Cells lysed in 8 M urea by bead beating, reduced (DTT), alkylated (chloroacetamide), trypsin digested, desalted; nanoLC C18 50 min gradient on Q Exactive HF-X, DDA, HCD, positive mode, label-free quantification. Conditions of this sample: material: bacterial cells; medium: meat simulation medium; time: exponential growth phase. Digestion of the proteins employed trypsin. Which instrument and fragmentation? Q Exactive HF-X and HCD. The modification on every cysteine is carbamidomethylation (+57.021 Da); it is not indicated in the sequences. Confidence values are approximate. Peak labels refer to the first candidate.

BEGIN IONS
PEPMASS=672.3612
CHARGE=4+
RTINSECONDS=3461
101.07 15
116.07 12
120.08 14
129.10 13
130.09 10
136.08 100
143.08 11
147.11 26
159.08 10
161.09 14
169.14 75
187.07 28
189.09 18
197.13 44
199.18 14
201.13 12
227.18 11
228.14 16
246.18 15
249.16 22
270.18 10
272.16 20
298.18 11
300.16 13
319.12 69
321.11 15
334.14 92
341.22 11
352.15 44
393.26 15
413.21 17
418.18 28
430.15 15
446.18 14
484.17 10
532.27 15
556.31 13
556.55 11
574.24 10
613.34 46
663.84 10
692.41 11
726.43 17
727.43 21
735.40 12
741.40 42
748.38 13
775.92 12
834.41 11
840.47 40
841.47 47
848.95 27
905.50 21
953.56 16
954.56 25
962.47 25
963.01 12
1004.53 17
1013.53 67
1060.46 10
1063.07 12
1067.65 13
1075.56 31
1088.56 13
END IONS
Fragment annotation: y4 (532.27) | y9 (1088.56) | y11^2+ (663.84) | y15^2+ (848.95) | y16^2+ (905.50) | y17^2+ (963.01) | y18^2+ (1013.53) | y19^2+ (1063.07) | y20^3+ (741.40) | b2 (189.09) | b3 (352.15) | y18-H2O^2+ (1004.53) | b3-H2O (334.14) | a2 (161.09) | LGT internal (272.16) | PVT internal (298.18) | LQV internal (341.22) | PVTD internal (413.21) | immonium Q (101.07) | immonium Y (136.08)
Sequence: STYLPVTDLGTLVTHSELQVGHYR
Posterior probability: 90%
PTMs: none | Calculated monoisotopic mass: 2685.3762 Da | Explained intensity: 39% | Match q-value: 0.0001 | Protein match: Aspartokinase (dapG, A0AAW9K5G3) | Taxon: Carnobacterium maltaromaticum | Neutral mass: 2685.416 Da | Stretches of unproven order: S1-T2, G10-V13, T14-H15, S16-V20, G21-R24